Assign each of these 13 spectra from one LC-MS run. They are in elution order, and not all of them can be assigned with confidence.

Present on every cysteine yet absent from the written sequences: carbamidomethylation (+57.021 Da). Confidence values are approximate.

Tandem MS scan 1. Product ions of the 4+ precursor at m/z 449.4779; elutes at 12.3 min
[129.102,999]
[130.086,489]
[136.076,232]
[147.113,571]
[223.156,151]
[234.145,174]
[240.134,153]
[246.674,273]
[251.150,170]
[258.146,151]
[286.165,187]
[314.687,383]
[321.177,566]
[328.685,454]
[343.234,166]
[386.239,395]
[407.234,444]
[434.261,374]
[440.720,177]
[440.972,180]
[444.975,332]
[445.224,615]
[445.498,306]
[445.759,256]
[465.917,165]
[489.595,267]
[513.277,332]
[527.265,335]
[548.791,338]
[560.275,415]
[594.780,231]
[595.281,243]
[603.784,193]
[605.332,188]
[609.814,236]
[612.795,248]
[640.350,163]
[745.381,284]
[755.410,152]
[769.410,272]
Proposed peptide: KRFSHSGSYSSHISSK - probable
Explained peaks: 129.10 y1-H2O+, 130.09 y1-NH3+, 136.08 immonium Y, 147.11 y1+, 234.15 y2+, 251.15 b4-H2O++, 286.17 y5++, 321.18 y3+, 328.69 b5++, 434.26 y4+, 444.98 parent-H2O++++, 445.22 parent-NH3++++, 560.28 b10-H2O++, 603.78 b11-H2O++, 612.80 b11++, 745.38 y7+

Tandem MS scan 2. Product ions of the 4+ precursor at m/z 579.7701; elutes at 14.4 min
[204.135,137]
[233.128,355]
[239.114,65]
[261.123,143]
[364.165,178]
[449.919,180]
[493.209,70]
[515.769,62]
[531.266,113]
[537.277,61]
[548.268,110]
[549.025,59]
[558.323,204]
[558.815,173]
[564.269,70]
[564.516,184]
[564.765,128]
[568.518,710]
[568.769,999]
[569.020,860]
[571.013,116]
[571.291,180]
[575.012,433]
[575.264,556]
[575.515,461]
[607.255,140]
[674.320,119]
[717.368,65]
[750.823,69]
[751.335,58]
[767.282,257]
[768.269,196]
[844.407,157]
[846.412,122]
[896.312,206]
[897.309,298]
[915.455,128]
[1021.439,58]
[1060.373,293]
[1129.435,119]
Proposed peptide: [Carbamyl]-HRRIHTGEKPYMCNECGK - probable
Explained peaks: 204.14 y2+, 364.17 y3+, 493.21 y4+, 515.77 b8++, 575.26 parent-H2O++++, 575.52 parent-NH3++++, 607.26 y5+, 767.28 y6+, 846.41 b13-H2O++

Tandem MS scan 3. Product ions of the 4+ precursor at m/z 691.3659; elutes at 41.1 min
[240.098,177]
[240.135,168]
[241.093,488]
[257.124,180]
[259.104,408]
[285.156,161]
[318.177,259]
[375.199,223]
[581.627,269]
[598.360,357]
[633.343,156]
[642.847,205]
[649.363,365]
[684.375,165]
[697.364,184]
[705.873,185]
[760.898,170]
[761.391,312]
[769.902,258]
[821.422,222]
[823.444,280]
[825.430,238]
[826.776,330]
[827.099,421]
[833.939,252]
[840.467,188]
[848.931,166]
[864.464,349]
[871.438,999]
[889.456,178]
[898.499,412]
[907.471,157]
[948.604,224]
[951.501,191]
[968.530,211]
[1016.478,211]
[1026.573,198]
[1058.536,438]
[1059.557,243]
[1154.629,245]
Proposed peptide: [Carbamyl]-QISLRQAQQQQQQQQGSRPPGLSK - probable
Explained peaks: 257.12 internal-QQ, 285.16 b2+, 598.36 y6+, 633.34 y12-NH3++, 697.36 y13-NH3++, 705.87 y13++, 760.90 y14-H2O++, 761.39 y14-NH3++, 769.90 y14++, 823.44 b7-NH3+, 825.43 y15-NH3++, 826.78 y22+++, 833.94 y15++, 840.47 b7+, 864.46 y23+++, 889.46 y16-NH3++, 898.50 y9+, 951.50 b8-NH3+, 968.53 b8+, 1026.57 y10+, 1154.63 y11+

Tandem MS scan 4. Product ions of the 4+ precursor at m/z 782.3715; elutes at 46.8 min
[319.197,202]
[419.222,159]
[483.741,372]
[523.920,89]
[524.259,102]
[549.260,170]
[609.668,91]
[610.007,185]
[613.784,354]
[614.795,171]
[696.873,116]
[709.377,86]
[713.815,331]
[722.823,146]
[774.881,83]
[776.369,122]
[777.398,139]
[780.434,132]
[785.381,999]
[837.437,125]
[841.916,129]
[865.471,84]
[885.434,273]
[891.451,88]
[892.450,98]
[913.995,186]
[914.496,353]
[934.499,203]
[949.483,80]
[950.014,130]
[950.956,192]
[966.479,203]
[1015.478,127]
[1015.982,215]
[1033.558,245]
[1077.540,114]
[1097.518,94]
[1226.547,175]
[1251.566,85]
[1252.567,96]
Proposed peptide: GGHSRTLQEMEMSLPEDEGHTRTLDTAK - probable
Explained peaks: 319.20 y3+, 419.22 b8++, 483.74 b9++, 523.92 y14+++, 524.26 y14+++ isotope, 549.26 b10++, 613.78 b11++, 709.38 b7+, 713.82 b13-H2O++, 722.82 b13++, 776.37 y14-H2O++, 785.38 y14++, 837.44 b8+, 841.92 y15++, 885.43 y16++, 950.96 y17++, 966.48 b9+, 1015.48 y18++, 1015.98 y18++ isotope, 1097.52 b10+, 1226.55 b11+

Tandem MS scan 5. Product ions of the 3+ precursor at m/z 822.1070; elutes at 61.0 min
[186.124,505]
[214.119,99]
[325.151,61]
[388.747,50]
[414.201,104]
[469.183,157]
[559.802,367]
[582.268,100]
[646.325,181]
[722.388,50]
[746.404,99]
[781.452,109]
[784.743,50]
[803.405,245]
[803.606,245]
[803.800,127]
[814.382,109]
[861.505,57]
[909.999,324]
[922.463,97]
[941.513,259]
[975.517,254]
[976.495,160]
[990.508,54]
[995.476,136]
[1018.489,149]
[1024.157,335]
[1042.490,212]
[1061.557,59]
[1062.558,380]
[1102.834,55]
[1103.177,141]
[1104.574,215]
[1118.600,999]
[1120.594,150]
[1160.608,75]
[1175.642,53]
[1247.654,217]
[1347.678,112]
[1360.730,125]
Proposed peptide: LDTGKMPVVYLEPCAVTRSTVK - probable
Explained peaks: 186.12 internal-GK, 559.80 y10++, 646.33 b6+, 722.39 b13++, 803.41 y14-NH3++, 861.51 y8+, 910.00 y16++, 941.51 b9+, 975.52 y17++, 1104.57 b10+, 1118.60 y10+, 1247.65 y11+, 1360.73 y12+

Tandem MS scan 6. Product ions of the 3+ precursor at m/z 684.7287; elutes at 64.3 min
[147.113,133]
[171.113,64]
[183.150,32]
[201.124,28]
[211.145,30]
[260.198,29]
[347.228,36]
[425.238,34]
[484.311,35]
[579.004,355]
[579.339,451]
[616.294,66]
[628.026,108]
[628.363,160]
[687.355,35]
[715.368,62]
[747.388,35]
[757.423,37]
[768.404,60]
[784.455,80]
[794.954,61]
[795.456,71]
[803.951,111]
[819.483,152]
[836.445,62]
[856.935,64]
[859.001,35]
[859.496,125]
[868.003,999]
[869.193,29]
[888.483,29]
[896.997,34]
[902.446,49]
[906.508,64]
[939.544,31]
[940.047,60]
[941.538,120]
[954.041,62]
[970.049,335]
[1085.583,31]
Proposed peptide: LGFPASLQRDLTRHISLK - probable
Explained peaks: 147.11 y1+, 171.11 b2+, 201.12 internal-SL, 260.20 y2+, 347.23 y3+, 484.31 y8++, 579.00 y15+++, 579.34 y15+++ isotope, 628.03 y16+++, 628.36 y16+++ isotope, 819.48 y14++, 859.00 y15-H2O++, 859.50 y15-NH3++, 868.00 y15++, 888.48 b16-NH3++, 897.00 b16++, 941.54 y16++, 970.05 y17++, 1085.58 b10+

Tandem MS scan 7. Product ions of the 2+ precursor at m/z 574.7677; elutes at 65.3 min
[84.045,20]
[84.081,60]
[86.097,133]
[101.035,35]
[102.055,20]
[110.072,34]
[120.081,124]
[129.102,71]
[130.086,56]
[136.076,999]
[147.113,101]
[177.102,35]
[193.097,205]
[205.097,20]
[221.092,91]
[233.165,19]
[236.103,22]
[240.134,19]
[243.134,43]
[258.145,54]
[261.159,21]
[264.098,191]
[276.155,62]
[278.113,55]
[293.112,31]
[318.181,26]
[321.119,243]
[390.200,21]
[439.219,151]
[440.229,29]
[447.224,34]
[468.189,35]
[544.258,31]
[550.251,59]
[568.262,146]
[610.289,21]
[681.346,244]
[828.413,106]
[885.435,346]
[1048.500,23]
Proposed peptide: [Carbamyl]-GYGFIEYEK - confident
Explained peaks: 84.05 immonium E-H2O, 84.08 immonium K-NH3, 86.10 immonium L/I, 101.04 b1+, 102.06 immonium E, 120.08 immonium F, 129.10 y1-H2O+, 130.09 y1-NH3+, 136.08 immonium Y, 147.11 y1+, 177.10 internal-GF-CO, 193.10 internal-YG-CO, 205.10 internal-GF, 221.09 internal-YG, 233.17 internal-FI-CO, 236.10 a2+, 243.13 internal-IE, 258.15 y2-H2O+, 261.16 internal-FI, 264.10 b2+, 276.16 y2+, 293.11 internal-EY, 318.18 internal-GFI, 321.12 b3+, 390.20 internal-FIE, 439.22 y3+, 447.22 internal-GFIE, 468.19 b4+, 550.25 y4-H2O+, 568.26 y4+, 681.35 y5+, 828.41 y6+, 885.44 y7+, 1048.50 y8+

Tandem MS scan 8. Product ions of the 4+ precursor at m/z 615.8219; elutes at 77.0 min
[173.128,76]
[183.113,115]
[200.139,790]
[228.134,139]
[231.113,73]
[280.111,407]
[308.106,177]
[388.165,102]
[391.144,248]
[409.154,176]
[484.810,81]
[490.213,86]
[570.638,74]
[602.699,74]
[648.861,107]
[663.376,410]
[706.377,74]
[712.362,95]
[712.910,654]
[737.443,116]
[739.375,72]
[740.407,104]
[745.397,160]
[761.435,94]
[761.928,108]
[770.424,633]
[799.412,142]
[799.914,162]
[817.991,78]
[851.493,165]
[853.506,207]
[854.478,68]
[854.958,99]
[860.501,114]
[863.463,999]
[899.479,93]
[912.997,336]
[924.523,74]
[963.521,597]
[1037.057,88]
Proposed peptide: NICFTVWDVGGQDRIRPLWK - likely; else NICFTVWDVGGQDKIRPLWR - unlikely
The evidence is split between these peptides.
Explained peaks for the first candidate: 200.14 a2+, 228.13 b2+, 280.11 internal-CF-CO, 308.11 internal-CF, 388.17 b3+, 391.14 internal-CFT-H2O, 409.15 internal-CFT, 484.81 y7++, 663.38 y11++, 712.91 y12++, 770.42 y13++, 854.96 y14-NH3++, 863.46 y14++, 913.00 y15++, 963.52 y16++, 1037.06 y17++

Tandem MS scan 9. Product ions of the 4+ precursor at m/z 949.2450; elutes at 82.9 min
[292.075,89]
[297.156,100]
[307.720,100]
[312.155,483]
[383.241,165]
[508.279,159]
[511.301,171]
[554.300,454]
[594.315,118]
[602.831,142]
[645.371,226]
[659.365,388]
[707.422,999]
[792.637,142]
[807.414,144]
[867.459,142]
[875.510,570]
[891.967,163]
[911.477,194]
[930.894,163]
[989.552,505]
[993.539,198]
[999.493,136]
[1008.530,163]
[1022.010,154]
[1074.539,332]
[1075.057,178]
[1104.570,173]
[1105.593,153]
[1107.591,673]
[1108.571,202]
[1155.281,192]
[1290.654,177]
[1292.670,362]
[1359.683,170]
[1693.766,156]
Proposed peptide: ESIPVINGRDLQNPIIVQLCDQWDNPAPVQHVK at M+1 - probable
Explained peaks: 312.16 b3-H2O+, 383.24 y3+, 508.28 b5-H2O+, 511.30 y4+, 707.42 y6+, 875.51 y8+, 989.55 y9+, 1104.57 y10+, 1155.28 y30+++, 1290.65 y11+, 1693.77 y14+

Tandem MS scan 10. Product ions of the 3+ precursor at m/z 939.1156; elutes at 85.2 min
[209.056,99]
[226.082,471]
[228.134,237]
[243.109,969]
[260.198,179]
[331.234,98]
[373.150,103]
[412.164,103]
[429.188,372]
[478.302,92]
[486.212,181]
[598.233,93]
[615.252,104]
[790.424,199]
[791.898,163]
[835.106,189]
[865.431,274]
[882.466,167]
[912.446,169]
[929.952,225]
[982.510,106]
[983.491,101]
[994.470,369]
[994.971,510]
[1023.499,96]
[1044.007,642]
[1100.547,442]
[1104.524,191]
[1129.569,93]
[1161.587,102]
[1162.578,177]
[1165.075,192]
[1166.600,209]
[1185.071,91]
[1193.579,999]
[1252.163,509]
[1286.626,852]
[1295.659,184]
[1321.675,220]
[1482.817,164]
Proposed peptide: NQWGEIVEEFNFPRSCSNAAFALK at M+1 - probable
Explained peaks: 226.08 b2-NH3+, 243.11 b2+, 260.20 y2+, 331.23 y3+, 373.15 internal-WGE, 412.16 b3-NH3+, 429.19 b3+, 478.30 y4+, 486.21 b4+, 598.23 b5-NH3+, 615.25 b5+, 791.90 y14++, 865.43 y15++, 929.95 y16++, 994.47 y17++, 994.97 y17++ isotope, 1044.01 y18++, 1100.55 y19++, 1165.08 y20++, 1185.07 y21-NH3++, 1193.58 y21++, 1286.63 y22++, 1321.68 y12+

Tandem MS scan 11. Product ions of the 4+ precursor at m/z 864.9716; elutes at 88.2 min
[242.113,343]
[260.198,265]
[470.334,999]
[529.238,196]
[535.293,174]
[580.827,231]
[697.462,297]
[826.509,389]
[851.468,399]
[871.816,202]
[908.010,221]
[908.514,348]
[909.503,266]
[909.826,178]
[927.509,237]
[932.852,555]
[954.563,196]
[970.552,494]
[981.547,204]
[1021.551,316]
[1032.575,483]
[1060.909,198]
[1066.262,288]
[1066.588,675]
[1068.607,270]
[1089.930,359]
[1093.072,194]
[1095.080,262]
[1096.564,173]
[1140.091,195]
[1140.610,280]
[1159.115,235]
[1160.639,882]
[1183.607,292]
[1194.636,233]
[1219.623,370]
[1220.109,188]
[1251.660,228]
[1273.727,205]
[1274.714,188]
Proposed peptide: TSATWLALSRIAGLCNRAVFQANQENLPILK at M+1 - probable
Explained peaks: 242.11 b3-H2O+, 260.20 y2+, 470.33 y4+, 529.24 b5-H2O+, 535.29 b10-H2O++, 697.46 y6+, 826.51 y7+, 927.51 b17-H2O++, 932.85 y25+++, 954.56 y8+, 970.55 y26+++, 1021.55 b19++, 1032.58 y27+++, 1066.26 y28+++, 1066.59 y28+++ isotope, 1068.61 y9+, 1089.93 y29+++, 1093.07 y19++, 1095.08 b20++, 1159.12 b21++, 1194.64 b22++, 1251.66 b23++

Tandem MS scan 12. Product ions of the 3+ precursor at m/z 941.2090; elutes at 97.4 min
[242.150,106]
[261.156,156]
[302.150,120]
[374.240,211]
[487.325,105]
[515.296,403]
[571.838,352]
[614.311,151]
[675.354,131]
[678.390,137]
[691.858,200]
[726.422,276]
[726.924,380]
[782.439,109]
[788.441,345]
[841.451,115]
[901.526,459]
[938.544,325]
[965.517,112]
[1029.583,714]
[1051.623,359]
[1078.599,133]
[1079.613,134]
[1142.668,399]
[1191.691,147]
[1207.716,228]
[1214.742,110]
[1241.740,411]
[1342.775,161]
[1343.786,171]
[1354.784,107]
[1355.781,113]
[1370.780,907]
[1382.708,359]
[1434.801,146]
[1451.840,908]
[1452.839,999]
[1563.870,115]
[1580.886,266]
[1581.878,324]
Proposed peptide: NLRYQLLQLVEPFGVISNHLILNK - confident
Explained peaks: 242.15 internal-QL, 261.16 y2+, 302.15 internal-PFG, 374.24 y3+, 487.33 y4+, 515.30 b8++, 571.84 b9++, 675.35 b5+, 726.42 y13++, 726.92 y13++ isotope, 788.44 b6+, 901.53 b7+, 938.54 y8+, 1029.58 b8+, 1051.62 y9+, 1142.67 b9+, 1207.72 y11+, 1241.74 b10+, 1354.78 y12+, 1355.78 y12+ isotope, 1370.78 b11+, 1434.80 y13-NH3+, 1451.84 y13+, 1452.84 y13+ isotope, 1580.89 y14+, 1581.88 y14+ isotope

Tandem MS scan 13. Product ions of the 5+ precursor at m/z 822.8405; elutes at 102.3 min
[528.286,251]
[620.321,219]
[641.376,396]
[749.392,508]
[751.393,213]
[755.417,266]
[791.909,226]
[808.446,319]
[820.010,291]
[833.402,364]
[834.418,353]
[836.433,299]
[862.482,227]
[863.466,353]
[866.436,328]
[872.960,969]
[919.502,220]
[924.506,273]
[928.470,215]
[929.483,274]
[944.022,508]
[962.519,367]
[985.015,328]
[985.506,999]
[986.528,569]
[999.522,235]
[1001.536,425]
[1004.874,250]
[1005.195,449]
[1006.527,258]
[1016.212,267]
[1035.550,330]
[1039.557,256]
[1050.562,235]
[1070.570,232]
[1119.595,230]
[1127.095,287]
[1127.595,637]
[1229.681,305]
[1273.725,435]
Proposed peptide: RNLGSINTELQDVQRIMVANIEEVLQRGEALSALDSK - probable
Explained peaks: 528.29 b5+, 620.32 y6+, 641.38 b6+, 755.42 b7+, 808.45 y15++, 872.96 y16++, 919.50 b16++, 929.48 y17++, 985.02 b17++, 985.51 b9+, 986.53 y18++, 1004.87 y27+++, 1127.10 b20++, 1127.60 b20++ isotope

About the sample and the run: The sample was prepared from Homo sapiens. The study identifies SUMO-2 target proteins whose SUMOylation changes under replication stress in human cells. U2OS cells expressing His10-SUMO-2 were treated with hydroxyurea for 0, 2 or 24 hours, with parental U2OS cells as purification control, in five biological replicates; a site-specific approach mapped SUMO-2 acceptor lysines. Sample details: strain: U2OS; treatment: untreated; time: 0 h; extract: His10-SUMO-2 conjugate purification (denaturing). Proteins were digested with trypsin. Frag. method: HCD.